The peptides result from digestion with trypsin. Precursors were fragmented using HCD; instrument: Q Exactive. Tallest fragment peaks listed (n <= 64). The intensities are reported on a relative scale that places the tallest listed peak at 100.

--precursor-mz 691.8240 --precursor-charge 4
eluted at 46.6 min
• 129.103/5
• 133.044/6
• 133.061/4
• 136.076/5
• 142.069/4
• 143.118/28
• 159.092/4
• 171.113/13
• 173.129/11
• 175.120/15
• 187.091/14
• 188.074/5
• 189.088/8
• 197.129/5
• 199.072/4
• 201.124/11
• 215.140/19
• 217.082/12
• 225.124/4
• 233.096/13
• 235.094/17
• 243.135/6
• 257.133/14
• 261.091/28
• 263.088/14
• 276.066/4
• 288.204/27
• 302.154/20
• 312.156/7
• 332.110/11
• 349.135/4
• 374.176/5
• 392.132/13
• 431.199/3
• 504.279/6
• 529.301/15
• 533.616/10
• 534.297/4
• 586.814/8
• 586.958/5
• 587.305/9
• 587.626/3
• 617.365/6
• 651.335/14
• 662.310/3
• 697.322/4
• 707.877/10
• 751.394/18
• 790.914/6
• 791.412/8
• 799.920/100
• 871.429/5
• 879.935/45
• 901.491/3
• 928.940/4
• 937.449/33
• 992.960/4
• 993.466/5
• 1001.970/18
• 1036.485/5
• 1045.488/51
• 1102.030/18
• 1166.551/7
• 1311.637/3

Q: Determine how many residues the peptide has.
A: Length: 23 residues.

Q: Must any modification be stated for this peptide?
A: Yes. To report: carbamidomethylation on C10 and deamidation on Q14.

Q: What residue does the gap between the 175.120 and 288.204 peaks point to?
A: The distance between the peaks is 113.084, which fits the residue mass of leucine or isoleucine (L/I), 113.084.

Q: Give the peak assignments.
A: imm. C(cam) at 133.044 | a2 at 143.118 | b2 at 171.113 | int LS-CO at 173.129 | y1 at 175.120 | int SE-CO at 189.088 | int SE-H2O at 199.072 | int LS at 201.124 | int EL-CO at 215.140 | int SE at 217.082 | int EL-H2O at 225.124 | int ME-CO at 233.096 | int MM-CO at 235.094 | int EL at 243.135 | int ME at 261.091 | int MM at 263.088 | int DC[Carbamidomethyl] at 276.066 | y2 at 288.204 | b3 at 302.154 | int SED at 332.110 | int MEL at 374.176 | int MME at 392.132 | y4 at 504.279 | y8++ at 529.301 | y13+++ at 533.616 | y9++ at 586.814 | y14+++ at 586.958 | y5 at 617.365 | y10++ at 651.335 | y17+++ at 697.322 | y11++ at 707.877 | y12++ at 751.394 | y13-H2O++ at 790.914 | y13-NH3++ at 791.412 | y13++ at 799.920 | y14-NH3++ at 871.429 | y14++ at 879.935 | y7 at 901.491 | y15-NH3++ at 928.940 | y15++ at 937.449 | y16-H2O++ at 992.960 | y16-NH3++ at 993.466 | y16++ at 1001.970 | y17-H2O++ at 1036.485 | y17++ at 1045.488 | y18++ at 1102.030 | y19++ at 1166.551

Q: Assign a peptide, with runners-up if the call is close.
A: GLMMELSEDC[Carbamidomethyl]PSIQ[Deamidated]DRFHLSEIR
Estimated confidence: 0.98
Not ruled out: n/a

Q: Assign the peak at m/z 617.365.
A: The ion y5 accounts for m/z 617.365: the last 5 residues (LSEIR), charge 1+.